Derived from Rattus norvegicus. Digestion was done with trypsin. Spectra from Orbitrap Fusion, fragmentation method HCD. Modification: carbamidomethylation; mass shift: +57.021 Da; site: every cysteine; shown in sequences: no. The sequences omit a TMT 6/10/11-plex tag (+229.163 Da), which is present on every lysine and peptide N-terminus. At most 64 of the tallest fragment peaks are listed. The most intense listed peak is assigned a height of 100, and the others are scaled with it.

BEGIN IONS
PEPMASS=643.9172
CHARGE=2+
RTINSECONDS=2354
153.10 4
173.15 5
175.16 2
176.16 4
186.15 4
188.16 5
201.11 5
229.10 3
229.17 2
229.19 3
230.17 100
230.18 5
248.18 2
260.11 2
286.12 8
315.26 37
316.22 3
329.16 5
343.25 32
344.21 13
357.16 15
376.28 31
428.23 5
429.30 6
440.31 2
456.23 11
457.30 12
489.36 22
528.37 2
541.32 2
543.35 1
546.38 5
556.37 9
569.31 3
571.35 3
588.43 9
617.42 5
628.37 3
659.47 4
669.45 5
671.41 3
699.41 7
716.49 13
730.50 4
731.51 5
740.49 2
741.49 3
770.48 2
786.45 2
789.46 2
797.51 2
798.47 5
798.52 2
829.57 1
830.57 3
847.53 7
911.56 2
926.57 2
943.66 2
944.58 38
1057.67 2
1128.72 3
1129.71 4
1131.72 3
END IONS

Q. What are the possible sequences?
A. LPMGAVIK
Estimated probability: 0.99
Close rivals: none found

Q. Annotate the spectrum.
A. [(201.11, "internal-PM-CO"), (229.10, "internal-PM"), (230.17, "tag ion"), (260.11, "internal-MGA"), (286.12, "internal-PMG"), (315.26, "a1"), (343.25, "b1"), (357.16, "internal-PMGA"), (376.28, "y1"), (440.31, "b2"), (456.23, "internal-PMGAV"), (489.36, "y2"), (543.35, "a3"), (569.31, "internal-PMGAVI"), (571.35, "b3"), (588.43, "y3"), (628.37, "b4"), (659.47, "y4"), (671.41, "a5"), (699.41, "b5"), (716.49, "y5"), (770.48, "a6"), (798.47, "b6"), (847.53, "y6"), (911.56, "b7"), (944.58, "y7")]
Likely interfering peptide: NLVLAGIK, 2+, precursor 643.43. Ions: b2 457.30, y3 546.38, b3 556.37, y4 617.42, b4 669.45, y5 730.50, b5 740.49, b6 797.51, y6 829.57